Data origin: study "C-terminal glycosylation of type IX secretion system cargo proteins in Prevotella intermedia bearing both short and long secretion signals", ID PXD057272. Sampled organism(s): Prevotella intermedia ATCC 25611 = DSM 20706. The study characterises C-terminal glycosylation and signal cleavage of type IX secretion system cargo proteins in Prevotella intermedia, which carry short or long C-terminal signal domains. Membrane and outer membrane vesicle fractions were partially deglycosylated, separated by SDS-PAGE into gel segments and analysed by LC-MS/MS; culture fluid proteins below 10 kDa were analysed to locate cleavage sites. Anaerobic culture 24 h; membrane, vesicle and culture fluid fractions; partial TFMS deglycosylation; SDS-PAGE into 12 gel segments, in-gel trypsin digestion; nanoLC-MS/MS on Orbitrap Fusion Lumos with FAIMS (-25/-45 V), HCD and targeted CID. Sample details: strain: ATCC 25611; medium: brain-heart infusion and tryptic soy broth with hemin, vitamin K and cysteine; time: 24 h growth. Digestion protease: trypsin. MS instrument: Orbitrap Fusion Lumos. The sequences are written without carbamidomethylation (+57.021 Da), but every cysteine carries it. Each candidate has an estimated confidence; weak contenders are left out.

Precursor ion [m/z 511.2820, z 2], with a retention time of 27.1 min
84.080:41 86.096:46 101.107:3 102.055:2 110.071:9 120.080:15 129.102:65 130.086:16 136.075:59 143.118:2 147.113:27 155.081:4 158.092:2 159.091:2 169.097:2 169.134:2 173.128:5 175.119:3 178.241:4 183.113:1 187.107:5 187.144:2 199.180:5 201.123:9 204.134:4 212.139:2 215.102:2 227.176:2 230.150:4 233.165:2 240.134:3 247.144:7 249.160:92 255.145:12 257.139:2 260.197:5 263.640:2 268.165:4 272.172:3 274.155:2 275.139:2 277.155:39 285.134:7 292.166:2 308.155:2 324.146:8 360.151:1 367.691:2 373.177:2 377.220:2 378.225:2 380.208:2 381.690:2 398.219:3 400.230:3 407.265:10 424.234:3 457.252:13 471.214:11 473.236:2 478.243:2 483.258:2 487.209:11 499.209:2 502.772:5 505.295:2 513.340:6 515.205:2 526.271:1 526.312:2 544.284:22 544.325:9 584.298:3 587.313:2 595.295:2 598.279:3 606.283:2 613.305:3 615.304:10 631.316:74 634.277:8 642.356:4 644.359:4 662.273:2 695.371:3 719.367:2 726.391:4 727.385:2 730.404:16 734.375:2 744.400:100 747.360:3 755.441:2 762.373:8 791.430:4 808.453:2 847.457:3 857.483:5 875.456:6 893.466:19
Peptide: KYWHFIK (almost certain)
Mods: none
Elemental formula: C53H72N12O9
Calculated mass: 1020.5545 Da
Mass error: -5.0 ppm
Explained intensity: 45%
Bonds covered: 6 of 6
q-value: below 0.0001
From protein: Pyrophosphate--fructose 6-phosphate 1-phosphotransferase (pfp, A0A2M8TLD3)
Residues: 238-244
Observed mass: 1020.549 Da
Residues whose order the peaks leave open: none
Peaks accounted for: immonium K-NH3 = 84.080, immonium L/I = 86.096, a(1) = 101.107, immonium H = 110.071, immonium F = 120.080, y(1)-H2O = 129.102, y(1)-NH3 = 130.086, immonium Y = 136.075, y(1) = 147.113, immonium W = 159.091, y(2) = 260.197, b(2)-H2O = 274.155, b(2)-NH3 = 275.139, b(2) = 292.166, b(4)(2+) = 308.155, b(5)-NH3(2+) = 373.177, b(5)(2+) = 381.690, int HFI = 398.219, y(3) = 407.265, int WHF = 471.214, b(3) = 478.243, int YWH = 487.209, precursor-NH3(2+) = 502.772, y(4)-H2O = 526.312, y(4) = 544.325, int WHFI = 584.298, a(4) = 587.313, b(4)-NH3 = 598.279, b(4) = 615.304, int YWHF = 634.277, y(5) = 730.404, a(5) = 734.375, b(5) = 762.373, a(6) = 847.457, b(6) = 875.456, y(6) = 893.466
Probably co-isolated: YIISSGGAPR [z=2] - y(1) = 175.119, y(2) = 272.172, b(2) = 277.155, y(4) = 400.230, y(5) = 457.252, y(6) = 544.284, y(7) = 631.316, y(8) = 744.400, y(9) = 857.483